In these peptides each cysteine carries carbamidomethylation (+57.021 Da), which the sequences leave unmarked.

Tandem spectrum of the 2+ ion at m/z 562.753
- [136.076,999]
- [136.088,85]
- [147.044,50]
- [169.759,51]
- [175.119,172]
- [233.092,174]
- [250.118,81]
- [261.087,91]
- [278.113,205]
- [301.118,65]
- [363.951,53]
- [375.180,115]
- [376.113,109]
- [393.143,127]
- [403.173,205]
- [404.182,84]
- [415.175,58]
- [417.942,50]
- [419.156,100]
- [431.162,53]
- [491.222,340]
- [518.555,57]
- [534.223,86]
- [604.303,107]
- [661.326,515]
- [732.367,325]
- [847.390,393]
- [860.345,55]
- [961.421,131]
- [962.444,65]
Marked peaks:
175.119	y1 +R
404.182	y3 +ND
491.222	y4 +S
604.303	y5 +I
661.326	y6 +G
732.367	y7 +A
847.390	y8 +D
961.421	y9 +N
278.113	b2 +YN
393.143	b3 +D
261.087	b2-NH3
376.113	b3-NH3
250.118	a2
136.076	immonium Y
Proposed sequence: YNDAGISNDR
Reliability: 99%
Runners-up: none
Intensity explained: 74%
Bond coverage: 8 of 9
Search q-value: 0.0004
Protein's organism: Escherichia coli
Observed mass: 1123.491 Da
Order taken from the database: N8-D9

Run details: Organisms in this study: Escherichia coli and Saccharomyces cerevisiae. Recorded for this sample: material: recombinant Trx-Pol32 RBM (aa 248-264) fusion protein expressed in E. coli; treatment: in vitro kinase reaction with TAP-tagged Rim11. Proteins were proteolysed with trypsin. Measured on Orbitrap Exploris 480 (HCD).